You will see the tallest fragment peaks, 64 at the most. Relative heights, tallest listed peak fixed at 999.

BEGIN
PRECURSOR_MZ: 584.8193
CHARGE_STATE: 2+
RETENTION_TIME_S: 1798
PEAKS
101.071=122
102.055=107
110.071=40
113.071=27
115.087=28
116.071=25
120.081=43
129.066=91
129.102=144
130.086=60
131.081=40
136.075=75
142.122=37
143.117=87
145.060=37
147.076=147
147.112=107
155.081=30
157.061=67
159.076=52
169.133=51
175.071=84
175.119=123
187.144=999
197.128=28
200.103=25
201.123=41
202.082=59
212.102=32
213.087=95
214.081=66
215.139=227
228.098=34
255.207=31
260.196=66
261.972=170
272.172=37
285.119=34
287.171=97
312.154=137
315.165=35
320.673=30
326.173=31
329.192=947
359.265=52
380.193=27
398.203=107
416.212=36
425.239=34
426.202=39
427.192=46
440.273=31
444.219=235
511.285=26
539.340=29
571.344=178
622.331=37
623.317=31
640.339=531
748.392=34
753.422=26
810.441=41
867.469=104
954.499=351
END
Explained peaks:
* 187.144 = a2
* 329.192 = y3
* 640.339 = y6
* 954.499 = y10
* 444.219 = y4
* 215.139 = b2
* 312.154 = internal PVN[Deamidated]
* 175.119 = y1
* 398.203 = b5-H2O
* 867.469 = y9
* 202.082 = internal SGG
* 427.192 = y4-NH3
* 810.441 = y8
* 201.123 = internal LS
* 272.172 = y2
* 145.060 = internal SG
* 416.212 = b5
* 315.165 = internal LSGG
* 425.239 = internal IPVN[Deamidated]
* 623.317 = y6-NH3
* 320.673 = y6++
* 155.081 = internal GP
* 197.128 = b2-H2O
* 753.422 = y7
* 511.285 = b6-H2O
Top hit: TLSGGIPVN[Deamidated]GPR
Confidence: near certain, 99%
Modified residues: deamidation on N9; Formula: C50H85N15O17; Calculated monoisotopic mass: 1167.6248 Da; Mass error: -0.6 ppm; Bonds covered: 9 of 11; From protein: Guanylate-binding protein 2 (GBP2, P32456); Order not shown by the fragments: T1-L2, P7-V8

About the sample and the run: Source organism: Homo sapiens. Experimental condition: material: PBMC supernatant (secretome). Proteolysis: trypsin. Method used for fragmentation: HCD.